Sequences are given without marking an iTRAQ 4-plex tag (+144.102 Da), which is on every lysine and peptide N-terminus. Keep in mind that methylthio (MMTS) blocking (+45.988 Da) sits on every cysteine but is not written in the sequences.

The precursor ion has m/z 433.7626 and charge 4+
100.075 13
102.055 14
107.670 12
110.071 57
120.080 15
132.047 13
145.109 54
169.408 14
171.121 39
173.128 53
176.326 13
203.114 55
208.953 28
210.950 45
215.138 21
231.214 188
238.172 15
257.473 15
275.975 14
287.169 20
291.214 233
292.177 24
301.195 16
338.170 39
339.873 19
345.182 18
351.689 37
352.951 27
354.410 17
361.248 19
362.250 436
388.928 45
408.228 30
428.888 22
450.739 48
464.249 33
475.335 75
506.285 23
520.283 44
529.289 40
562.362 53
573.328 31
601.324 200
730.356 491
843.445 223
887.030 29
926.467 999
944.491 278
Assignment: FTAHELTLLSLAK, confident, 99%
Mods: only the fixed ones | Elemental formula: C75[13C]6H134N18[15N]2O21 | Calculated mass: 1731.0174 Da | Mass error: +2.2 ppm | Neutral mass: 1731.021 Da
Peak labels: 102.055 E immonium, 110.071 H immonium, 120.080 F immonium, 145.109 whole tag, 215.138 int(LT), 238.172 y3(2+), 291.214 y1, 292.177 b1, 362.250 y2, 475.335 y3, 520.283 b8-H2O(2+), 529.289 b8(2+), 562.362 y4, 573.328 a4, 601.324 b4, 730.356 b5, 843.445 b6, 926.467 b7-H2O, 944.491 b7

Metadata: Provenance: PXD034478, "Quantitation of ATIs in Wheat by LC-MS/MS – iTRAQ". Species in the dataset: Triticum aestivum and Triticum turgidum subsp. durum. Recorded for this sample: material: wholemeal flour (grain); extract: total extractable protein (50% 1-propanol, Tris-HCl, DTT), tryptic peptides; itraq mix: control cultivar (114, 116) and ATI-silenced line (115, 117). Proteolytic enzyme: trypsin. The peptides were measured on Q Exactive HF.